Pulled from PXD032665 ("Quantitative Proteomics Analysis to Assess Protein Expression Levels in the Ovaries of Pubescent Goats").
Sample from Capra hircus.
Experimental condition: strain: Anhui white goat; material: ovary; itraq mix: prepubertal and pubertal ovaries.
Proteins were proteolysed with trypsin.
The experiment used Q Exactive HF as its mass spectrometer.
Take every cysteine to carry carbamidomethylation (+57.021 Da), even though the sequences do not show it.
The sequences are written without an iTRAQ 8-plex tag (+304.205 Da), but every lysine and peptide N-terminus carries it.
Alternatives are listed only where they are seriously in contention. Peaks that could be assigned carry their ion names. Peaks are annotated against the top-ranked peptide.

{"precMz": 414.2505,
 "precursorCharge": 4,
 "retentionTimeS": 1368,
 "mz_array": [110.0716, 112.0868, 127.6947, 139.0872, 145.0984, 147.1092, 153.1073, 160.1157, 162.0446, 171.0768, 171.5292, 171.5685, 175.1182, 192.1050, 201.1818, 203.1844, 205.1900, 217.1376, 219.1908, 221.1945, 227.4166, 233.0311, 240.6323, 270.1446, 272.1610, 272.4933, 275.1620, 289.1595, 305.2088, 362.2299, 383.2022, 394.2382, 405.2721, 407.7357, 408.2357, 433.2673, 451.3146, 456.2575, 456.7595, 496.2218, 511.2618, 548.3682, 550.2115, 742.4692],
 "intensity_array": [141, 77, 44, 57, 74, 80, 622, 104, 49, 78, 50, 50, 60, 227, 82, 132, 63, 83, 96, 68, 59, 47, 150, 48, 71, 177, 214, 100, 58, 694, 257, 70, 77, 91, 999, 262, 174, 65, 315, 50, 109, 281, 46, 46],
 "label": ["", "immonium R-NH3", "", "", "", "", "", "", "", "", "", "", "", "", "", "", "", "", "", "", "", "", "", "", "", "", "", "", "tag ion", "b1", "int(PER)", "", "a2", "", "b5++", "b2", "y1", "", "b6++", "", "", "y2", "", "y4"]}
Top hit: GAPERPPPPK
Confidence: high
Modified residues: only the fixed ones; Formula: C61[13C]14H124N20[15N]2O19; Theoretical neutral mass: 1652.9823 Da; Precursor mass error: -5.7 ppm; Explained intensity: 48%; Bonds covered: 6 of 9; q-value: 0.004; Measured neutral mass: 1652.973 Da; Order not shown by the fragments: P3-R5